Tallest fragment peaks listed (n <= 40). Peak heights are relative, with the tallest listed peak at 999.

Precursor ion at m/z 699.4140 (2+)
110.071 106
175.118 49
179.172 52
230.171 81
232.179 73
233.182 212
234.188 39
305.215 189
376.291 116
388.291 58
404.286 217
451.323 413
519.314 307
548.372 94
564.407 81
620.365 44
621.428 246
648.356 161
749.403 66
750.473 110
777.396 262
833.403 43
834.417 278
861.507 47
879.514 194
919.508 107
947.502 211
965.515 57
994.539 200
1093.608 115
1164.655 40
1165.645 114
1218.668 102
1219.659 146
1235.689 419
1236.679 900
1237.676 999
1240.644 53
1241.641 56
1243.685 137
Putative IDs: {"[+304.2071]-VDEEGLK[+304.2071]": 0.99}
Modified residues: a TMTpro tag on the N-terminus and a TMTpro tag on K7
Elemental formula: C49[13C]14H106N10[15N]4O20
Calculated monoisotopic mass: 1396.8059 Da
Error: +5.4 ppm
Species: Homo sapiens
Residues whose order the peaks leave open: none
Peak annotations: 305.22 is whole tag, 376.29 is a1, 404.29 is b1, 451.32 is y1, 519.31 is b2, 564.41 is y2, 620.37 is a3, 621.43 is y3, 648.36 is b3, 749.40 is a4, 750.47 is y4, 777.40 is b4, 834.42 is b5, 861.51 is y5-H2O, 879.51 is y5, 919.51 is a6, 947.50 is b6, 994.54 is y6

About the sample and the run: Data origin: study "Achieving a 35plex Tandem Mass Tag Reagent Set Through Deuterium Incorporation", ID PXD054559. The specimen is from Homo sapiens. Sample conditions: material: cells. Enzyme used for proteolysis: trypsin. Which fragmentation method? HCD.